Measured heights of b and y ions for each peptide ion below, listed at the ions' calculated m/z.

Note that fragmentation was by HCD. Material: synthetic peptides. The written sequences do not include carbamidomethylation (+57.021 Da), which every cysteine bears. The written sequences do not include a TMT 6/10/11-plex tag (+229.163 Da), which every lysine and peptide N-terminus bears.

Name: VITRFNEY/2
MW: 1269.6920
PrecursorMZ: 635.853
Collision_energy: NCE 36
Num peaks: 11
182.081 33 y(1)
329.239 100 b(1)
350.239 36 b(4)++
423.774 9 b(5)++
442.323 88 b(2)
480.795 19 b(6)++
543.370 44 b(3)
545.316 42 b(7)++
728.336 12 y(5)
846.540 9 b(5)
942.468 86 y(7)

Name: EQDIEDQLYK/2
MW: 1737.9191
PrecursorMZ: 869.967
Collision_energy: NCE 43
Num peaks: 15
359.213 38 b(1)
376.276 36 y(1)
487.271 19 b(2)
539.339 29 y(2)
602.298 100 b(3)
652.423 10 y(3)
715.382 15 b(4)
780.482 11 y(4)
844.425 14 b(5)
895.509 5 y(5)
959.452 41 b(6)
1024.551 4 y(6)
1087.510 17 b(7)
1137.635 3 y(7)
1200.595 4 b(8)

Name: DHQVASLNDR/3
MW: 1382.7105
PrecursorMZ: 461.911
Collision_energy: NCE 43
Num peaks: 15
175.119 49 y(1)
241.632 24 b(2)++
290.146 5 y(2)
305.661 45 b(3)++
345.197 100 b(1)
355.195 2 b(4)++
404.189 11 y(3)
482.256 98 b(2)
517.273 9 y(4)
604.305 24 y(5)
605.307 7 b(9)++
610.315 14 b(3)
675.342 36 y(6)
709.383 1 b(4)
774.410 9 y(7)

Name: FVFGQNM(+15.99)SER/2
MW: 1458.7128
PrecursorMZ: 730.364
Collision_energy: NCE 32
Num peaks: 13
175.119 69 y(1)
304.162 17 y(2)
377.239 100 b(1)
391.194 18 y(3)
476.307 78 b(2)
623.375 45 b(3)
680.397 29 b(4)
808.456 44 b(5)
837.352 9 y(7)
922.498 44 b(6)
984.420 26 y(8)
1083.489 22 y(9)
1285.608 9 b(9)

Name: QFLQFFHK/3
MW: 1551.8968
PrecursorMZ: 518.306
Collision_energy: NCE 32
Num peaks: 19
120.081 67 F immonium
257.171 68 y(2)++
330.705 24 y(3)++
358.229 13 b(1)
376.276 66 y(1)
404.239 11 y(4)++
468.269 2 y(5)++
505.297 42 b(2)
513.335 100 y(2)
524.811 2 y(6)++
589.321 7 b(7)++
618.381 46 b(3)
660.403 40 y(3)
746.440 77 b(4)
807.471 20 y(4)
893.508 48 b(5)
935.530 3 y(5)
1040.577 22 b(6)
1048.614 1 y(6)

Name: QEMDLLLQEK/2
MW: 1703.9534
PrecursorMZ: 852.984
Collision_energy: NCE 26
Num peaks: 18
358.229 38 b(1)
376.276 62 y(1)
487.271 36 b(2)
505.318 32 y(2)
618.312 19 b(3)
633.377 50 y(3)
733.339 100 b(4)
746.461 47 y(4)
846.423 41 b(5)
859.545 31 y(5)
959.507 52 b(6)
972.629 64 y(6)
1072.591 36 b(7)
1087.656 20 y(7)
1200.650 20 b(8)
1218.697 25 y(8)
1329.692 30 b(9)
1347.739 30 y(9)

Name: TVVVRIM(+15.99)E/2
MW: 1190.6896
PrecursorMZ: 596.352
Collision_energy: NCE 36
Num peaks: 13
148.060 5 y(1)
295.096 18 y(2)
331.218 31 b(1)
392.766 65 b(5)++
408.180 5 y(3)
430.286 33 b(2)
449.308 13 b(6)++
522.826 18 b(7)++
529.355 100 b(3)
628.423 49 b(4)
663.349 4 y(5)
762.418 8 y(6)
861.486 14 y(7)

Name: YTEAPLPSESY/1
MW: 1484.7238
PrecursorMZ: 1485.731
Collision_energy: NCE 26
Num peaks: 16
393.234 5 b(1)
494.281 5 b(2)
582.241 20 y(5)
623.324 24 b(3)
694.361 62 b(4)
695.325 1 y(6)
791.414 13 b(5)
792.377 20 y(7)
863.415 9 y(8)
904.498 100 b(6)
992.457 1 y(9)
1001.551 2 b(7)
1088.583 7 b(8)
1093.505 3 y(10)
1217.625 20 b(9)
1304.657 12 b(10)

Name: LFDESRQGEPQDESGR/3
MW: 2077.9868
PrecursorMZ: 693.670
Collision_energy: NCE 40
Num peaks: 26
175.119 63 y(1)
232.140 14 y(2)
319.172 66 y(3)
343.254 50 b(1)
394.680 9 y(7)++
448.215 100 y(4)
459.202 1 y(8)++
489.266 6 b(6)++
553.296 2 b(7)++
563.242 23 y(5)
581.806 4 b(8)++
605.350 86 b(3)
646.328 22 b(9)++
673.308 14 y(12)++
691.301 11 y(6)
734.392 34 b(4)
737.829 8 y(13)++
758.883 3 b(11)++
788.353 87 y(7)
816.397 6 b(12)++
821.424 15 b(5)
917.396 7 y(8)
952.945 3 b(15)++
974.417 16 y(9)
1102.476 8 y(10)
1474.652 3 y(13)

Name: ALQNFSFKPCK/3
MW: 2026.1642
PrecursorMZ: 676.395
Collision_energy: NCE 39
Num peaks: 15
301.207 37 b(1)
376.276 43 y(1)
414.291 20 b(2)
495.812 14 y(4)++
536.306 11 y(2)
542.350 20 b(3)
633.359 100 y(3)
656.393 23 b(4)
686.397 9 y(7)++
697.913 41 b(8)++
743.418 14 y(8)++
803.461 15 b(5)
863.989 14 y(10)++
890.493 8 b(6)
1037.562 7 b(7)

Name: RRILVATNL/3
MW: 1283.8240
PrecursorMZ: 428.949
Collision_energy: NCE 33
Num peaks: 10
132.102 18 y(1)
246.145 2 y(2)
271.690 2 b(2)++
328.232 1 b(3)++
384.774 4 b(4)++
434.308 10 b(5)++
469.827 27 b(6)++
520.351 27 b(7)++
542.372 9 b(2)
577.372 100 b(8)++